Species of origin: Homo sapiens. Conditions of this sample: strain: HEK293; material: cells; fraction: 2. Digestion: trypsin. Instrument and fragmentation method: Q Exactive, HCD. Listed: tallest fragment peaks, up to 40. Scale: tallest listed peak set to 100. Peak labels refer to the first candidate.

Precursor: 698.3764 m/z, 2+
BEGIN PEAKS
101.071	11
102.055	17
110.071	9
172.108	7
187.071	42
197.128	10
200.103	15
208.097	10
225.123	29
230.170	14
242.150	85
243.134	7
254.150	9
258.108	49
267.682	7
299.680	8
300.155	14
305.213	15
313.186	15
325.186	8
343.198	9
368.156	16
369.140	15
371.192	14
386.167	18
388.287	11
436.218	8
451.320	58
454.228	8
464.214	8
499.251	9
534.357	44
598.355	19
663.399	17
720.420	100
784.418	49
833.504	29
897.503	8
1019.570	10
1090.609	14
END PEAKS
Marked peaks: 451.32 y1 +K[+304.2071] | 598.36 y2 +M[+15.9949] | 784.42 y4 +GE | 897.50 y5 +I | 242.15 b2 +IQ | 313.19 b3 +A | 499.25 b5 +GE | 534.36 y2-CH4SO | 663.40 y3-CH4SO | 720.42 y4-CH4SO | 833.50 y5-CH4SO | 1019.57 y7-CH4SO | 1090.61 y8-CH4SO | 225.12 b2-NH3 | 258.11 int. AGE | 300.16 int. GEI | 371.19 int. AGEI | 386.17 int. QAGE | 101.07 immonium Q | 102.06 immonium E | 305.21 whole tag
Top candidate: IQAGEIGEM[+15.9949]K[+304.2071], probability 99%
Modified residues: oxidation on M9 and a TMTpro tag on K10 | Monoisotopic mass: 1394.7400 Da | Precursor error: -1.3 ppm | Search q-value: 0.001 | Measured neutral mass: 1394.738 Da